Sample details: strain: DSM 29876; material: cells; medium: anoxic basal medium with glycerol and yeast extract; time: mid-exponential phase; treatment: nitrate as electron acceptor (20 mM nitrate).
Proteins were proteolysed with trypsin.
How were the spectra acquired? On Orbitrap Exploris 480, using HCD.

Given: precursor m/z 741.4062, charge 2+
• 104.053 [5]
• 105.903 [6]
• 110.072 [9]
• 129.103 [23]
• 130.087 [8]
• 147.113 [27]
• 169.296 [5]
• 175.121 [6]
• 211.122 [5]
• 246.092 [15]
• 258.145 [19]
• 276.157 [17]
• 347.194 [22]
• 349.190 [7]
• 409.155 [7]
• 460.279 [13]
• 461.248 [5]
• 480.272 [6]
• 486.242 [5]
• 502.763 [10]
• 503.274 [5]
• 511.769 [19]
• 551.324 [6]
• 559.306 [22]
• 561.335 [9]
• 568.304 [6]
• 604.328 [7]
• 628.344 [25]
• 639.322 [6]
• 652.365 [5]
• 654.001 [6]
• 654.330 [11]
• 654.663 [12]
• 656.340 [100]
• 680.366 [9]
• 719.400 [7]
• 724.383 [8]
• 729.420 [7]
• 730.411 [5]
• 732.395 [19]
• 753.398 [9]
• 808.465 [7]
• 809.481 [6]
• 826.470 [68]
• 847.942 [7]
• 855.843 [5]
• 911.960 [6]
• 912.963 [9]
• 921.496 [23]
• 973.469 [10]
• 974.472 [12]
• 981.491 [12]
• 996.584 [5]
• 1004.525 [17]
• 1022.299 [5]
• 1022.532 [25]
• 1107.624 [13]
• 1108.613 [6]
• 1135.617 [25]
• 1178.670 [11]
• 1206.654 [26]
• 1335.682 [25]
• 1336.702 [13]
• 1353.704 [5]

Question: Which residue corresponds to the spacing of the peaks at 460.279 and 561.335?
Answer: Subtraction gives 101.056, which matches the residue mass of threonine (T) (101.048).

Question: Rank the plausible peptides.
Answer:
1) AREEGIPPATLAEK (secure, 99%)

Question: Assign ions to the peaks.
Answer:
m/z 656.340: b6
m/z 826.470: y8
m/z 147.113: y1
m/z 1206.654: b12
m/z 628.344: a6
m/z 1335.682: b13
m/z 1022.532: b10
m/z 1135.617: b11
m/z 921.496: b9
m/z 129.103: y1-H2O
m/z 559.306: b11-H2O++
m/z 347.194: y3
m/z 258.145: y2-H2O
m/z 732.395: precursor-H2O++
m/z 511.769: b10++
m/z 276.157: y2
m/z 1004.525: b10-H2O
m/z 460.279: y4
m/z 1107.624: y11-H2O
m/z 502.763: b10-H2O++
m/z 753.398: b7
m/z 561.335: y5
m/z 130.087: y1-NH3
m/z 729.420: y7
m/z 808.465: y8-H2O
m/z 551.324: PPATLA internal
m/z 639.322: b6-NH3
m/z 461.248: b9++
m/z 996.584: y10
m/z 211.122: b2-NH3

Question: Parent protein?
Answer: Cysteine--tRNA ligase (cysS, A0A8S0WEF5), residues 54 to 67.